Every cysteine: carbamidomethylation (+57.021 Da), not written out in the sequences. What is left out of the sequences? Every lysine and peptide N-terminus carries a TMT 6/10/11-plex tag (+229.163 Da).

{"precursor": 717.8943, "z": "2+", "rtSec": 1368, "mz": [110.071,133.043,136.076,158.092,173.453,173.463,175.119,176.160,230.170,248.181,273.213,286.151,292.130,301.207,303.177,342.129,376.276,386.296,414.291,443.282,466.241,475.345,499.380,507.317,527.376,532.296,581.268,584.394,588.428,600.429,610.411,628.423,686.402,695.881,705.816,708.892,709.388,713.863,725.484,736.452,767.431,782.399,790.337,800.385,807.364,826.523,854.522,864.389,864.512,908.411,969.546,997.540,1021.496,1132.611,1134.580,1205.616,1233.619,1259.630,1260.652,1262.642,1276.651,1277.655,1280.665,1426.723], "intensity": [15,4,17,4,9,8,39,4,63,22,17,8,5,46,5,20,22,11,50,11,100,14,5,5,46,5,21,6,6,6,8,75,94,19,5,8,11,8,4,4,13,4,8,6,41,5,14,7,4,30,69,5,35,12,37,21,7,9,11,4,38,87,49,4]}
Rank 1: ALLTPEDYQR
Match probability: 99%
Modified residues: only the fixed ones; Formula: C61[13C]4H104N15[15N]O20; Mass error: +1.6 ppm; Intensity explained: 60%; Cleavages seen: 8 of 9; Observed mass: 1433.774 Da
Interpreted peaks:
136.076 Imm-Y
158.092 y1-NH3
175.119 y1
230.170 intact tag
273.213 a1
286.151 y2-NH3
292.130 int. YQ
301.207 b1
303.177 y2
342.129 int. PED
386.296 a2
414.291 b2
466.241 y3
499.380 a3
527.376 b3
581.268 y4
600.429 a4
610.411 b4-H2O
628.423 b4
708.892 prec-H2O++
709.388 prec-H2O++ iso1
790.337 y6-NH3
807.364 y6
826.523 a6
854.522 b6
908.411 y7
969.546 b7
1021.496 y8
1132.611 b8
1134.580 y9

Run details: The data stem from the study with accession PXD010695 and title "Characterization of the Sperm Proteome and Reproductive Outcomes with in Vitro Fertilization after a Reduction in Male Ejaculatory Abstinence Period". Sampled organism(s): Homo sapiens. Sample conditions: material: sperm from semen; clinical group: normal. Protease for the digest: trypsin. Peptides were fragmented with HCD and the spectra were recorded on Orbitrap Fusion.